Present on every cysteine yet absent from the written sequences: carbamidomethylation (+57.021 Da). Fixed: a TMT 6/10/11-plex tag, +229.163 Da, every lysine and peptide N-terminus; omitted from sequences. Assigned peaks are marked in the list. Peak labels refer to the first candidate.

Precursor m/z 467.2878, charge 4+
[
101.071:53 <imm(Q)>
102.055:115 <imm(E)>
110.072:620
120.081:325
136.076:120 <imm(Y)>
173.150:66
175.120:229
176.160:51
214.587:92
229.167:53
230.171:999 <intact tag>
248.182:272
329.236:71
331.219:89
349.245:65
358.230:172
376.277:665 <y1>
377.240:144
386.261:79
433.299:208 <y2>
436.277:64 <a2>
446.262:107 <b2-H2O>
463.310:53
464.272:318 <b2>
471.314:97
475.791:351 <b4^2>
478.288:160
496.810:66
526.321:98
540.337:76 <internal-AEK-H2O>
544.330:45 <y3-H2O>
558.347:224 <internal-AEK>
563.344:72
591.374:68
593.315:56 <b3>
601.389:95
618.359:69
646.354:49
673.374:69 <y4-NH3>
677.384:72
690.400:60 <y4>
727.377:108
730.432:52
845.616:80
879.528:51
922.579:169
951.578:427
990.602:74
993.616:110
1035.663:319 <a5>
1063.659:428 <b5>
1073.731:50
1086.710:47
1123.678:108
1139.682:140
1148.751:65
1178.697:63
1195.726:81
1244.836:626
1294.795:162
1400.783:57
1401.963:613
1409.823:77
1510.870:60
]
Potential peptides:
* YAEKLIQEGK - very strong
Modifications: only the fixed ones; Calculated mass: 1865.1231 Da; Explained intensity: 40%; Species: Homo sapiens; Measured neutral mass: 1865.122 Da; Stretches of unproven order: Y1-A2, Q7-E8

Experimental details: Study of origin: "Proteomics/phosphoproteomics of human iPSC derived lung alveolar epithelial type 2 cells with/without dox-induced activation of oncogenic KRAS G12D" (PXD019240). The sample was obtained from Homo sapiens. Human iPSC-derived alveolar epithelial type 2 cells (iAEC2s) engineered with a doxycycline-inducible oncogenic KRAS G12D cassette were used to model the earliest events of lung adenocarcinoma initiation. Dox-exposed and vehicle-exposed cells were compared by TMT-labelled deep proteomics and phosphoproteomics; all eight samples were pooled in one TMT set, so every run holds both conditions. Recorded for this sample: strain: iPSC line with NKX2-1 GFP and SFTPC tdTomato reporters; material: iPSC-derived alveolar epithelial type 2 cells; genotype: doxycycline-inducible KRAS G12D in AAVS1; extract: whole proteome; tmt mix: doxycycline vs vehicle. The peptides result from digestion with trypsin. The measurements were made on Q Exactive HF-X. Fragment m/z values are singly charged equivalents where a charge could be assigned, and as recorded otherwise.